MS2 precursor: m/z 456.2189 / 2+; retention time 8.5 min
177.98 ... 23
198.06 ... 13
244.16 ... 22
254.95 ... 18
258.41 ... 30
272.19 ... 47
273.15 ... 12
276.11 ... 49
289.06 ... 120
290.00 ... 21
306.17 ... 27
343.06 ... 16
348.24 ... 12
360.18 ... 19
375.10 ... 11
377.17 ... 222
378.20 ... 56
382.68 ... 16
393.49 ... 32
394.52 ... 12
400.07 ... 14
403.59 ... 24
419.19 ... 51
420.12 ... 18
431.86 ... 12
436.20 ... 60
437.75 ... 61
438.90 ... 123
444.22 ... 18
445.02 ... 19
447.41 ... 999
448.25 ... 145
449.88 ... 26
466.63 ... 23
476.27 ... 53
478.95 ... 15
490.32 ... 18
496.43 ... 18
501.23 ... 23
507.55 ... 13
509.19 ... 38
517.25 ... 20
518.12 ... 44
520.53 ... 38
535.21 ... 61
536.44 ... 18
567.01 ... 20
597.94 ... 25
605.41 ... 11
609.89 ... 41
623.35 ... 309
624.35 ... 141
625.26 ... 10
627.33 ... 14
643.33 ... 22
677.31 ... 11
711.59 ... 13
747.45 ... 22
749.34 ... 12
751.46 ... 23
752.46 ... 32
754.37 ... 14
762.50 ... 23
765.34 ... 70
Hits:
1. C[Carbamidomethyl]QFVTEK, 99%
Elemental formula: C39H62N10O13S
Theoretical neutral mass: 910.4219 Da
Mass error: +1.5 ppm
Bonds covered: 6 of 6
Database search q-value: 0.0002
Protein match: Fructose-bisphosphate aldolase C (Aldoc, P09117)
Taxon: Rattus norvegicus
Precursor neutral mass: 910.423 Da
Fragment ions:
* 272.19 = b2-NH3
* 276.11 = y2
* 289.06 = b2
* 377.17 = y3
* 378.20 = y3 13C
* 419.19 = b3-NH3
* 420.12 = b3-NH3 13C
* 436.20 = b3
* 447.41 = p-H2O^2
* 476.27 = y4
* 517.25 = b4-H2O
* 518.12 = b4-NH3
* 535.21 = b4
* 623.35 = y5
* 624.35 = y5 13C
* 751.46 = y6
* 765.34 = b6

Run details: organism=Rattus norvegicus. Experimental condition: strain: Brown Norway; material: retina; health: ocular hypertension; treatment: hypertonic saline episcleral vein injection; time: 3 weeks after ocular hypertension. The sample was digested using trypsin. Spectra from LTQ Orbitrap Velos. Fragment masses are of low resolution, good to about 0.5 m/z.